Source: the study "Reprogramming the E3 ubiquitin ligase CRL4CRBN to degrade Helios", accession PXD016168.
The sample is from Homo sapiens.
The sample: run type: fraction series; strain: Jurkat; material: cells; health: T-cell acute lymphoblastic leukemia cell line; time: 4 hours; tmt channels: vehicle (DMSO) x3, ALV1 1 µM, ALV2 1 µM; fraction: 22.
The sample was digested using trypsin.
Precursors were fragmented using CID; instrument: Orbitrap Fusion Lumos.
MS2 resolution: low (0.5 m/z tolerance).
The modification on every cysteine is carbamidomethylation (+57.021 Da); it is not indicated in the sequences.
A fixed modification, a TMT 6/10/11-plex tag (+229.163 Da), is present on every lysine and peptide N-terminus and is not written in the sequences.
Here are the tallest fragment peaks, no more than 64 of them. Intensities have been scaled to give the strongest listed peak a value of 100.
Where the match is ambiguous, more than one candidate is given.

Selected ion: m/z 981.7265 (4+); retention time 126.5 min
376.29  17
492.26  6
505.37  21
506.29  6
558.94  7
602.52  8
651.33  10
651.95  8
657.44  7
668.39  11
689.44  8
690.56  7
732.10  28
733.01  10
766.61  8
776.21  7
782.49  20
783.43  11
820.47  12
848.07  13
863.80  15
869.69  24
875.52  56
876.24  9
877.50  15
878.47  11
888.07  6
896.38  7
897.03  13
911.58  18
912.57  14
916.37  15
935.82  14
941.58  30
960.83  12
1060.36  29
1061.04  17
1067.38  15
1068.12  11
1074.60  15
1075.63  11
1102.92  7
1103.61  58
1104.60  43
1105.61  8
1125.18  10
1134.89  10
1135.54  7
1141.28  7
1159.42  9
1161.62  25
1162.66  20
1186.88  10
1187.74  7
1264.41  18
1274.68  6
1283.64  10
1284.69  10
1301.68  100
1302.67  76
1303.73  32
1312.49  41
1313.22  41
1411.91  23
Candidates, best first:
1. GPASDYGPEPTPPGPAAPAGTDTTSQLSYENYEK, probability 90%
Chemical formula: C167[13C]8H261N39[15N]2O61; Matched intensity: 52%; Backbone bonds with an ion: 16 of 33; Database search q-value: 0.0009; Taxon: Homo sapiens; Stretches of unproven order: G1-D5, P8-E9, P10-T11, P12-G14, P15-A16, P18-Q26
Ion assignments: 376.29 [y1] | 505.37 [y2] | 506.29 [y2 iso1] | 651.33 [y3-NH3 or b11²⁺] | 657.44 [b5] | 668.39 [y3] | 782.49 [y4] | 783.43 [y4 iso1] | 820.47 [b6] | 877.50 [b7] | 878.47 [b7 iso1] | 896.38 [b17²⁺] | 911.58 [y5] | 1067.38 [y17²⁺] | 1074.60 [y6] | 1102.92 [y18²⁺] | 1103.61 [b9] | 1104.60 [b9 iso1] | 1161.62 [y7] | 1162.66 [y7 iso1] | 1186.88 [y20²⁺] | 1274.68 [y8] | 1283.64 [b11-H2O] | 1284.69 [b11-H2O iso1] | 1301.68 [b11] | 1302.67 [b11 iso1] | 1312.49 [y23²⁺]